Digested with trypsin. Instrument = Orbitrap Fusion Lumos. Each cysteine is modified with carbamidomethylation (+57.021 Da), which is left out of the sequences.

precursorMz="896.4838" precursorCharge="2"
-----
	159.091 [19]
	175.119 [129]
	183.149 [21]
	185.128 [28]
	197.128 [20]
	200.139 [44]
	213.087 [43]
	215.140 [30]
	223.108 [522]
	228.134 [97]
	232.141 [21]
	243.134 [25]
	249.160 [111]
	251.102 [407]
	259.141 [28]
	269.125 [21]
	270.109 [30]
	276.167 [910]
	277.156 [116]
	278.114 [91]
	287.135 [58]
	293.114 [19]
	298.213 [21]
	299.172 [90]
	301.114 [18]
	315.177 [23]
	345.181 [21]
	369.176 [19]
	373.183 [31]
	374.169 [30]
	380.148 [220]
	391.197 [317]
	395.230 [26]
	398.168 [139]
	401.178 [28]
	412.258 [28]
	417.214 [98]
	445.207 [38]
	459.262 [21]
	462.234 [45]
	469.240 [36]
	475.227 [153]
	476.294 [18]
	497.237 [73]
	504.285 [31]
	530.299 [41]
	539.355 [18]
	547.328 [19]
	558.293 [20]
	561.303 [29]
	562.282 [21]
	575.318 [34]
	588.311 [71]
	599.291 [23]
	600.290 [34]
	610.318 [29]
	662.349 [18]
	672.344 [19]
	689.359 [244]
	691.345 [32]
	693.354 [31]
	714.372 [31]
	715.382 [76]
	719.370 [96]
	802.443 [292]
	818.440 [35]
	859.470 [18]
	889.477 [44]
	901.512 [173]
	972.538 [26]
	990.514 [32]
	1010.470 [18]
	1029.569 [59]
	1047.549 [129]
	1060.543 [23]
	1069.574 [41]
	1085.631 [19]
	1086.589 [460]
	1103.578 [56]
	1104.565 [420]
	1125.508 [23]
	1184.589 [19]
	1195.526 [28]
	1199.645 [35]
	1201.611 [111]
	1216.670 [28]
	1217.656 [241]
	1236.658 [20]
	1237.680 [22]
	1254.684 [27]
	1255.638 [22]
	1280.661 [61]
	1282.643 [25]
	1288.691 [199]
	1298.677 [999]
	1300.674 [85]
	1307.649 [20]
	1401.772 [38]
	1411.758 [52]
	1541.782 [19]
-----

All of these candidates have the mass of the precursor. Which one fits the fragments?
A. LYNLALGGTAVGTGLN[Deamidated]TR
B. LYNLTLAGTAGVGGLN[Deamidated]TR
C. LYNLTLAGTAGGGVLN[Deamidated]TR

LYNLALGGTAVGTGLN[Deamidated]TR, listed as A.

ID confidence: 95%
Matched peaks:
- 175.119: y1
- 228.134: LGG internal
- 249.160: a2
- 259.141: b2-H2O
- 276.167: y2
- 277.156: b2
- 287.135: GGTA internal
- 298.213: LAL internal
- 299.172: NLA internal
- 373.183: b3-H2O
- 374.169: b3-NH3
- 391.197: b3
- 412.258: NLAL internal
- 462.234: YNLA internal
- 504.285: b4
- 547.328: a5
- 558.293: b5-NH3
- 561.303: y5
- 575.318: b5
- 662.349: y6
- 719.370: y7
- 802.443: b8
- 818.440: y8
- 889.477: y9
- 990.514: y10
- 1047.549: y11
- 1104.565: y12
- 1199.645: y13-H2O
- 1217.656: y13
- 1288.691: b14
- 1401.772: b15